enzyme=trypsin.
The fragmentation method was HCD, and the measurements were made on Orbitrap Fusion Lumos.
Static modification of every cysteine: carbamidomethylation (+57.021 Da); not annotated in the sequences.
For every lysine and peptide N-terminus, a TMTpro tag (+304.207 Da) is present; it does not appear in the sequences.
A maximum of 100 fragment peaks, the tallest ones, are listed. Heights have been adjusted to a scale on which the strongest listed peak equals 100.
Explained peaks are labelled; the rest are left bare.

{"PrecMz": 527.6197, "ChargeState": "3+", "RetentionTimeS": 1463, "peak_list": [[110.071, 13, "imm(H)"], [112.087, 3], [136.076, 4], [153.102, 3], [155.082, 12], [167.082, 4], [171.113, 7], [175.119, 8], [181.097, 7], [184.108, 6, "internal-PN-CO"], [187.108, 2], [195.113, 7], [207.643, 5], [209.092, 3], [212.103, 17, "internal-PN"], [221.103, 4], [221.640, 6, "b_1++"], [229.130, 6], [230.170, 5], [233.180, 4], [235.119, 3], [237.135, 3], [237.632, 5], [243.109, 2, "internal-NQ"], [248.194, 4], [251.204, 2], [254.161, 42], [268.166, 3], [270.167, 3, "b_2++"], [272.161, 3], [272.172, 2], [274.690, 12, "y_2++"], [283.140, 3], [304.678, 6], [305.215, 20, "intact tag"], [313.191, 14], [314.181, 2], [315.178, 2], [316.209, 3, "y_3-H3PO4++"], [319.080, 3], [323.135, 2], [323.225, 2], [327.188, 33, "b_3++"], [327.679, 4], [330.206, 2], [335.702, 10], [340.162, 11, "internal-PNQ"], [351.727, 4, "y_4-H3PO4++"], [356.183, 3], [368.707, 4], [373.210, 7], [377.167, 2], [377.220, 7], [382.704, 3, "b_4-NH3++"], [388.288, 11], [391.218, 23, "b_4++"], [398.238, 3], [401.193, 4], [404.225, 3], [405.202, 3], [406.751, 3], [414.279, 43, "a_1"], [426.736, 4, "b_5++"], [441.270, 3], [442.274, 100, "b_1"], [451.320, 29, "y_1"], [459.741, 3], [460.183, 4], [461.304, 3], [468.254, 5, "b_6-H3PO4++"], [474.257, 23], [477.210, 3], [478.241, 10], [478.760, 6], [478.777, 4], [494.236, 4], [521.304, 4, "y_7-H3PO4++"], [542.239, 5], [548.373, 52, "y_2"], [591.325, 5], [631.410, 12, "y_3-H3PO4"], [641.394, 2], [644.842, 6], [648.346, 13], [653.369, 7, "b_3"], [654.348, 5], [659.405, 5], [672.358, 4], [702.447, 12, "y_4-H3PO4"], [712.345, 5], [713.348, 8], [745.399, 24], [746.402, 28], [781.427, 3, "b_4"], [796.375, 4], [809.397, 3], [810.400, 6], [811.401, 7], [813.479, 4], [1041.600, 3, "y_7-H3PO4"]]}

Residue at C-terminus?
The residue is lysine (K).

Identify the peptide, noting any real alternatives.
1) HPNQAT[Phospho]PK, 99%

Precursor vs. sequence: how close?
The error is +0.2 ppm, given a calculated m/z of 527.6196.

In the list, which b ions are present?
b1, b2, b3, b4 and b5.

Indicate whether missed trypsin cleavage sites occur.
None.

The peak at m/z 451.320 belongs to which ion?
That peak, m/z 451.320, is y_1: the last residue (K), charge 1+.